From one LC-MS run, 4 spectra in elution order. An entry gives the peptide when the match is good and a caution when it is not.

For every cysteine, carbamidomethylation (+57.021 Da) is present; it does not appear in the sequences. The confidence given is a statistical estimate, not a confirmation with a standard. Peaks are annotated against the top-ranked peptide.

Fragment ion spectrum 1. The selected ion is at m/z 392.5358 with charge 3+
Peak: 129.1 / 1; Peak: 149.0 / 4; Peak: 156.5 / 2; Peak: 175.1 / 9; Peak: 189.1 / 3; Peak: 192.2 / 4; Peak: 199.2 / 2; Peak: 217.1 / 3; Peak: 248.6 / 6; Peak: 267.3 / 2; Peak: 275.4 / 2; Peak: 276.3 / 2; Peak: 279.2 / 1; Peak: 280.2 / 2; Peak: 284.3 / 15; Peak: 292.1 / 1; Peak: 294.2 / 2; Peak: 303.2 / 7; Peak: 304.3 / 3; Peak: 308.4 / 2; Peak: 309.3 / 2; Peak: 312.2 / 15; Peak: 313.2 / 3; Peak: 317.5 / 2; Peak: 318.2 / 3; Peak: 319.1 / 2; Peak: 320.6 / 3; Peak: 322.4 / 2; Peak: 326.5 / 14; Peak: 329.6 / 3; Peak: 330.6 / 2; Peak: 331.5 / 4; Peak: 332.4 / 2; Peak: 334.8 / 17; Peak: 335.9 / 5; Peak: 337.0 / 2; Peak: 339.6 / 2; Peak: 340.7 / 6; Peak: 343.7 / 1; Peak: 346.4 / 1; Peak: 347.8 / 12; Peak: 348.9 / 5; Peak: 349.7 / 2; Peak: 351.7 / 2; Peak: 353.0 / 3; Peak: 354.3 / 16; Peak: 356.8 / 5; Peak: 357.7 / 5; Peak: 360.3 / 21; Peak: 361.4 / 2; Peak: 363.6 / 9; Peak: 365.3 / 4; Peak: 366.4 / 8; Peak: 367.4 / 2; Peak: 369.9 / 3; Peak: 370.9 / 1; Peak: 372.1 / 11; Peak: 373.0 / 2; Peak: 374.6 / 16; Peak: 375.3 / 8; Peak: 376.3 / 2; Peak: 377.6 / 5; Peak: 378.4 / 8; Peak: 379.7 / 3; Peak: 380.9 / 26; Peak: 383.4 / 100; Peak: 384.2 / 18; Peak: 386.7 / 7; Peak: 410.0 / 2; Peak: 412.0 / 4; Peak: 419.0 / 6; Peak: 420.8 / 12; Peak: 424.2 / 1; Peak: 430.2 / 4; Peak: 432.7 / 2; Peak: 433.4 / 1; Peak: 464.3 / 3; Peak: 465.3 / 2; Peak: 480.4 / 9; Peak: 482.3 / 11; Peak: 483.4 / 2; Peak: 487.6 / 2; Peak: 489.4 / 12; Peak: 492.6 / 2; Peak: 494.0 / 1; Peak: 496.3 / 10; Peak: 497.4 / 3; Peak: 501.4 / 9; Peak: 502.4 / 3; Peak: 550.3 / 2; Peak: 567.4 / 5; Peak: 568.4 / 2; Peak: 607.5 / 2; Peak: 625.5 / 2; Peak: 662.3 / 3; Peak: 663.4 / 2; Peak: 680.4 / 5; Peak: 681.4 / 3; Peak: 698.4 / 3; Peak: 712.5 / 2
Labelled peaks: 175.1 is y1, 312.2 is y2, 383.4 is y3, 496.3 is y4, 625.5 is y5, 712.5 is y6, 420.8 is y7++, 489.4 is y8++, 354.3 is y9+++, 464.3 is b4, 680.4 is b6, 501.4 is b9++, 334.8 is b9+++, 347.8 is y6-H2O++, 480.4 is y8-H2O++, 384.2 is y3 isotope, 497.4 is y4 isotope, 681.4 is b6 isotope
Possible sequences:
* DT(-18.01)HKSEIAHR [0.45]
* D(-18.01)THKSEIAHR [0.35]
* DTHKS(-18.01)EIAHR [0.05]
The doubt is over which residue is modified.
Measured neutral mass: 1174.586 Da

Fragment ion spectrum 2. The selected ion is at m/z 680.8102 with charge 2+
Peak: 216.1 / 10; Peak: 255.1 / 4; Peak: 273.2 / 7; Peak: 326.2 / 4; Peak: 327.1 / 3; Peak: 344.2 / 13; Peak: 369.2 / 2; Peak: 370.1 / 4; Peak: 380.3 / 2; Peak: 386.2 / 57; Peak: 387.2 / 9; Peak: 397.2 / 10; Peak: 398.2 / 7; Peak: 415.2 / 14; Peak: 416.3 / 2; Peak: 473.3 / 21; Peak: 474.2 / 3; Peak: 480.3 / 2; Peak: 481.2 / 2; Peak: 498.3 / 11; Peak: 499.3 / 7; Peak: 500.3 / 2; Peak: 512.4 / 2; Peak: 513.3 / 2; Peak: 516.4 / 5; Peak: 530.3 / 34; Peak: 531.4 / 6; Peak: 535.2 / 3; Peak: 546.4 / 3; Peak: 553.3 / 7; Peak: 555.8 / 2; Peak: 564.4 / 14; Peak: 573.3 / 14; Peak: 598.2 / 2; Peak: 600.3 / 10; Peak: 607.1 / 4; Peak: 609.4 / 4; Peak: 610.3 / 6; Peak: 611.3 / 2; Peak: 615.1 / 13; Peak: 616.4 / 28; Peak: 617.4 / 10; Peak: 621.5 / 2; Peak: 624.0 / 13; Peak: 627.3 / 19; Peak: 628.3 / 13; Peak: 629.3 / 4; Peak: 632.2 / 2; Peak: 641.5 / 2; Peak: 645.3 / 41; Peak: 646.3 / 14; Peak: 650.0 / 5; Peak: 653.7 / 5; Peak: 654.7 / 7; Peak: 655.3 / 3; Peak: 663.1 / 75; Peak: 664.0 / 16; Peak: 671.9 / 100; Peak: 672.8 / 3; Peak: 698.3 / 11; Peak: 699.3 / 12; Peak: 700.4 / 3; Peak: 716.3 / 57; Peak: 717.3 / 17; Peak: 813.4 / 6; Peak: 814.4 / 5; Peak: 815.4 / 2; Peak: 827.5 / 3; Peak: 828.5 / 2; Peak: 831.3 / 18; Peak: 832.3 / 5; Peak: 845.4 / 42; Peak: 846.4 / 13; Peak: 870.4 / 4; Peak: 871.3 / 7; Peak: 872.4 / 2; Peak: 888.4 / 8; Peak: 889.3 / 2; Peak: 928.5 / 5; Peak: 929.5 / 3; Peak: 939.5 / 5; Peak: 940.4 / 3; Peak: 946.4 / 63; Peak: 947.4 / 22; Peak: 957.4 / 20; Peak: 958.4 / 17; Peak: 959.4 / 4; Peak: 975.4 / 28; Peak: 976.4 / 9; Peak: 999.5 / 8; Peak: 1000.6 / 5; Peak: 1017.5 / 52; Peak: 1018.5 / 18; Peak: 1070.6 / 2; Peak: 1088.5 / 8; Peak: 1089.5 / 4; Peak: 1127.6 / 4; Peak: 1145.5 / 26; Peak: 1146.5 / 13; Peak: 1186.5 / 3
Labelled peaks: 386.2 is y3, 473.3 is y4, 530.3 is y5, 716.3 is y7, 845.4 is y8, 946.4 is y9, 1017.5 is y10, 1088.5 is y11, 1145.5 is y12, 573.3 is y12++, 624.0 is y13++, 216.1 is b2, 273.2 is b3, 344.2 is b4, 415.2 is b5, 516.4 is b6, 831.3 is b9, 888.4 is b10, 975.4 is b11, 1186.5 is b13, 369.2 is y3-NH3, 928.5 is y9-H2O, 999.5 is y10-H2O, 1127.6 is y12-H2O, 564.4 is y12-H2O++, 255.1 is b3-H2O, 326.2 is b4-H2O, 397.2 is b5-H2O, 498.3 is b6-H2O, 813.4 is b9-H2O, 870.4 is b10-H2O, 871.3 is b10-NH3, 957.4 is b11-H2O, 627.3 is y6-H2O or b7-H2O, 645.3 is y6 or b7, 698.3 is b8-H2O or y7-H2O, 699.3 is b8-NH3 or y7-NH3, 671.9 is p-H2O++, 416.3 is b5 isotope, 474.2 is y4 isotope, 531.4 is y5 isotope, 717.3 is y7 isotope, 832.3 is b9 isotope, 846.4 is y8 isotope, 872.4 is b10-NH3 isotope, 889.3 is b10 isotope, 929.5 is y9-H2O isotope, 947.4 is y9 isotope, 976.4 is b11 isotope, 1000.6 is y10-H2O isotope, 1018.5 is y10 isotope, 1089.5 is y11 isotope, 1146.5 is y12 isotope
Possible sequences:
* NTGAATEADGSPNR [0.99]
PTMs: none; Monoisotopic mass: 1359.6015 Da; Measured neutral mass: 1359.606 Da

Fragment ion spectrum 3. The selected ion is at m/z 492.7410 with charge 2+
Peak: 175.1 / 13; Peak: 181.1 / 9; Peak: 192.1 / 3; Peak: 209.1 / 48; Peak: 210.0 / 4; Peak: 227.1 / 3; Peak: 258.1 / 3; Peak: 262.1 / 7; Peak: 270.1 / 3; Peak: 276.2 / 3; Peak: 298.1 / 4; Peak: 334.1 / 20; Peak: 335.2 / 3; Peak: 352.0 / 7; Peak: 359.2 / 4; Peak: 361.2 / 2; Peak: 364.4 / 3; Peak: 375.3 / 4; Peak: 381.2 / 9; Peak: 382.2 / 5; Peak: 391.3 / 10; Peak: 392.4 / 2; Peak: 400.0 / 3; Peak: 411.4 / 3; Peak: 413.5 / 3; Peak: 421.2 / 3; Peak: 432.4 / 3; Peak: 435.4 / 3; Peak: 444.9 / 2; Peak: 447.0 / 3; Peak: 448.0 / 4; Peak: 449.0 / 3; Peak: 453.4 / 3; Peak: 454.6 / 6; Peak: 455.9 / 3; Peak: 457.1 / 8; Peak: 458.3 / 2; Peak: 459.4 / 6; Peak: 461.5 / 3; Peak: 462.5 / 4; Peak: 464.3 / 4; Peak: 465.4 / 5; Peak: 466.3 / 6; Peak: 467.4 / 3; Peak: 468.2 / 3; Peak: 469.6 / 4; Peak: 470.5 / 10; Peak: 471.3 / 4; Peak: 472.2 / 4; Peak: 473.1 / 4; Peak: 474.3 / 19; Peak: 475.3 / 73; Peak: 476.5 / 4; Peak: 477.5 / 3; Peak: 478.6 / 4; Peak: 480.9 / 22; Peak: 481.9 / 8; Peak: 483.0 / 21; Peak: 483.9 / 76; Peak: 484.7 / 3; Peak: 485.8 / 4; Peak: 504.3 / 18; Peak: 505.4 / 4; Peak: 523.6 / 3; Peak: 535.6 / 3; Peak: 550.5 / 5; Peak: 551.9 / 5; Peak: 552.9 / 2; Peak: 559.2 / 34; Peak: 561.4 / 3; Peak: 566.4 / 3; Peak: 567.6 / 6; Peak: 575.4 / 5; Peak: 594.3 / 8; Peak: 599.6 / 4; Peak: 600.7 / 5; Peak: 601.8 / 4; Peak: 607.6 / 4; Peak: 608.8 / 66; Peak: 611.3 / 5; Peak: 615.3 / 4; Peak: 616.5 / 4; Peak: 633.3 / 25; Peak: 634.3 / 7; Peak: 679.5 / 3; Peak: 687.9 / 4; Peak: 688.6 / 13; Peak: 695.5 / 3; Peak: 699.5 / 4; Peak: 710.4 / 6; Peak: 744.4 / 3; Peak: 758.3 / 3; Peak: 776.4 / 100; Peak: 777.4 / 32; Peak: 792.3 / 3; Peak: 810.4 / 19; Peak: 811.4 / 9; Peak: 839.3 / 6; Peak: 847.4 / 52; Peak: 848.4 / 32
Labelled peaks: 175.1 is y1, 391.3 is y3, 504.3 is y4, 633.3 is y5, 776.4 is y6, 847.4 is y7, 209.1 is b2, 594.3 is b5, 810.4 is b7, 615.3 is y5-H2O, 758.3 is y6-H2O, 334.1 is b3-H2O, 792.3 is b7-H2O, 181.1 is a2, 483.9 is p-H2O++, 392.4 is y3 isotope, 505.4 is y4 isotope, 634.3 is y5 isotope, 777.4 is y6 isotope, 811.4 is b7 isotope, 848.4 is y7 isotope
Possible sequences:
* HAE(+14.02)EITDR [0.90]
PTMs: methylation on E3; Monoisotopic mass: 983.4672 Da; Measured neutral mass: 983.467 Da

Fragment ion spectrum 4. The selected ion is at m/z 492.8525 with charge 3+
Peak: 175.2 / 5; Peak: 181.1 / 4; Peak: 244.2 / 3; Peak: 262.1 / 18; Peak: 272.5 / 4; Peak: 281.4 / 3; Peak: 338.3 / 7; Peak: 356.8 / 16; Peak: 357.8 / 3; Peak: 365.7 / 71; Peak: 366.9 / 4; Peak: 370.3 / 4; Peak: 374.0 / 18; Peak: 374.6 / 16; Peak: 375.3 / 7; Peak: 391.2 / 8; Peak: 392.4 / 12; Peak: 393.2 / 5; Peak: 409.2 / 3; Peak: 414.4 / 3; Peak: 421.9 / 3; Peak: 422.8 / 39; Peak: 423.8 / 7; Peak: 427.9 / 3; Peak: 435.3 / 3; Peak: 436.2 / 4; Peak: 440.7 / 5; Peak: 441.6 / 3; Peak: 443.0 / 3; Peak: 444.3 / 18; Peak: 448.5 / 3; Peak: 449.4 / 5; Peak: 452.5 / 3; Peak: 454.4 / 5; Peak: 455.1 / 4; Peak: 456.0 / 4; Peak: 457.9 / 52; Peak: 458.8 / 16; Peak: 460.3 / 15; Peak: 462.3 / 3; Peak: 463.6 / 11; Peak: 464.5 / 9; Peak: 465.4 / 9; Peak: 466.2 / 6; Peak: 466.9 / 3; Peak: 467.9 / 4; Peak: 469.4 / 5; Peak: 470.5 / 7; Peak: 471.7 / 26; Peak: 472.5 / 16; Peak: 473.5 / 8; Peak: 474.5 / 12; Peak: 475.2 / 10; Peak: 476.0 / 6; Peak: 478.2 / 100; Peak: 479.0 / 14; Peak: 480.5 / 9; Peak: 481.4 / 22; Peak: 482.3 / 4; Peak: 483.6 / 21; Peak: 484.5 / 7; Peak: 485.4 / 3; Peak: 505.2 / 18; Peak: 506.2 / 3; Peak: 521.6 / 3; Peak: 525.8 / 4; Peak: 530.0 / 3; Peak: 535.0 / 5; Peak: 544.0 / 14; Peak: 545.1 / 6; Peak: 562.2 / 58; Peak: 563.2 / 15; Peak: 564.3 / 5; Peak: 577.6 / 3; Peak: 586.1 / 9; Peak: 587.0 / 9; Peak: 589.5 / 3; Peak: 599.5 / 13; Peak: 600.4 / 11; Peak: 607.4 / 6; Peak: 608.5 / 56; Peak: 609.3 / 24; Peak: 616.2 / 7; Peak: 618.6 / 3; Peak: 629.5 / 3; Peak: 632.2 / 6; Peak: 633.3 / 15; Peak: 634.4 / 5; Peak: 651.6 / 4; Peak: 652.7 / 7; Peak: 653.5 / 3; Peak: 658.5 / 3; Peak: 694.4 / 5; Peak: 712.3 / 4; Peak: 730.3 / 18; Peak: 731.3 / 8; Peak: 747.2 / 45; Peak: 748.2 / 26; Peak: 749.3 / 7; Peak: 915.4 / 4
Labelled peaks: 175.2 is y1, 391.2 is y3, 505.2 is y4, 562.2 is y5, 633.3 is y6, 730.3 is y7, 365.7 is y7++, 478.2 is y9++, 608.5 is y11++, 262.1 is b2, 409.2 is b3, 747.2 is b6, 374.6 is b6++, 422.8 is b7++, 915.4 is b8, 457.9 is b8++, 544.0 is b10++, 356.8 is y7-H2O++, 506.2 is y4 isotope, 563.2 is y5 isotope, 634.4 is y6 isotope, 731.3 is y7 isotope, 748.2 is b6 isotope
Possible sequences:
* NM(+15.99)FLGDPAGNTDR, carrying an iron(III) ion in place of three protons (+52.911 Da) at an undetermined site [0.90]
Measured neutral mass: 1475.536 Da

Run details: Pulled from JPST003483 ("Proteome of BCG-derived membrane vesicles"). The biological material was derived from Mycobacterium tuberculosis variant bovis BCG. The proteomes of membrane vesicles (extracellular vesicles) from Mycobacterium bovis BCG were compared between two culture conditions: static culture in Sauton's medium, used for vaccine production, and planktonic culture in Mueller-Hinton II broth. Two samples came from each condition. Experimental condition: strain: BCG; material: membrane vesicles; extract: SDS-PAGE in-gel tryptic digest. The sample was digested using trypsin. Spectrometer: LTQ Orbitrap Velos Pro. Fragment masses are of low resolution, good to about 0.5 m/z.